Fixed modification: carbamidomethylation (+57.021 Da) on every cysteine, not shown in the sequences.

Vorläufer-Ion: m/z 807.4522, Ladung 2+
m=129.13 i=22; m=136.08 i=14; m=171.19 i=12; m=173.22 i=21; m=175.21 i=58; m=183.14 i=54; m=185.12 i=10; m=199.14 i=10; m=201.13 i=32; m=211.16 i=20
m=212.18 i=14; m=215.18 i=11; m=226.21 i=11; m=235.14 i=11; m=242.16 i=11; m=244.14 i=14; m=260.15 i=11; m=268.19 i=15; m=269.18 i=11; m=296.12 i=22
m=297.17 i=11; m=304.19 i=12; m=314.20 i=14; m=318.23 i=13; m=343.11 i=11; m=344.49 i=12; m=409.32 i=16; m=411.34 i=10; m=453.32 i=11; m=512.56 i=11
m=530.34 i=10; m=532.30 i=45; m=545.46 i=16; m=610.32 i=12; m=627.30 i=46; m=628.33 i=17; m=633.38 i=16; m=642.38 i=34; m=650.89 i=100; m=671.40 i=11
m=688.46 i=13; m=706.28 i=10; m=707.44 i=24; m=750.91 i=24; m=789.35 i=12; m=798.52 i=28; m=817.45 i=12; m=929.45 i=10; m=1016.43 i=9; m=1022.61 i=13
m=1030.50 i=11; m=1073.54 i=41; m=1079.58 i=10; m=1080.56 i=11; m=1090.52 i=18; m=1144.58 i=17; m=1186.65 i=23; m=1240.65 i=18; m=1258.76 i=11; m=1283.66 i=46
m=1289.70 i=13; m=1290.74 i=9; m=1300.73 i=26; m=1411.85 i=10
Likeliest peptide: ISLPLGSEERPFLR (confident, 99%)
Chemical formula: C73H120N20O21
Theoretical neutral mass: 1612.8937 Da
Intensity explained: 51%
Protein's organism: Homo sapiens
Observed mass: 1612.890 Da
Residues the ladder does not order: G6-E8, P11-L13
Annotation:
a2: 173.22
y1: 175.21
b2-H2O: 183.14
b2: 201.13
b3-H2O: 296.12
b3: 314.20
b4: 411.34
y4: 532.30
y11 2+: 650.89
y5-NH3: 671.40
y5: 688.46
y12 2+: 707.44
y13 2+: 750.91
prec-H2O 2+: 798.52
y6: 817.45
y7-NH3: 929.45
y9-NH3: 1073.54
y9: 1090.52
y10-NH3: 1186.65
y11-NH3: 1283.66
y11: 1300.73

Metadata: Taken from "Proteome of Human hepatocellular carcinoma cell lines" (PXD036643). Sample origin: Homo sapiens. Sample conditions: run type: fraction series; strain: HCCLM3; material: cultured cells; health: hepatocellular carcinoma; medium: DMEM with 10% fetal bovine serum; extract: whole-cell lysate tryptic peptides, high-pH reversed-phase fractionated; fraction: 6. Proteolysis was carried out with trypsin. Mass spectrometer Q Exactive HF, fragmentation HCD. Fragment tolerance: 0.5 m/z.